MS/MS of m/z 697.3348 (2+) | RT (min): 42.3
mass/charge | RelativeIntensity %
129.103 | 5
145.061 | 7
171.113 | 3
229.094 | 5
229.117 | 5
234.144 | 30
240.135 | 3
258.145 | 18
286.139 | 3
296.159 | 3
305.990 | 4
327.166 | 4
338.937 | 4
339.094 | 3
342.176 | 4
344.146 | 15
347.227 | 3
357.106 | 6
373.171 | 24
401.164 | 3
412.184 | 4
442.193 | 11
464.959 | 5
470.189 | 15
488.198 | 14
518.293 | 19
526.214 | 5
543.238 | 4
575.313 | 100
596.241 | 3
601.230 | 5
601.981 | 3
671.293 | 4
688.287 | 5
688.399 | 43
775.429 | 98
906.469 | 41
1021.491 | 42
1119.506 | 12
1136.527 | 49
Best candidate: SGLDDMSIGGNLSK
How sure: near certain
Modifications: none | Mass error: -0.3 ppm | Share of listed intensity explained: 89% | From protein: Dual specificity protein phosphatase CDC14A (CDC14A, Q9UNH5) | Location: 357-370 | Species: Homo sapiens | Neutral mass: 1392.655 Da
Fragment ions:
y6	575.313
y8	775.429
y11	1136.527
y7	688.399
y10	1021.491
y9	906.469
y2	234.144
b4	373.171
y5	518.293
b3	258.145
b5-H2O	470.189
internal LDD	344.146
b5	488.198
y11-NH3	1119.506
b2	145.061
internal GGN	229.094
internal LD	229.117
b6-H2O	601.230
y1-H2O	129.103
internal IGGN	342.176
y3	347.227
internal GL	171.113
internal GLDD	401.164
b3-H2O	240.135
internal GLD	286.139

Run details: The origin of the sample is Homo sapiens. Fragmentation by HCD.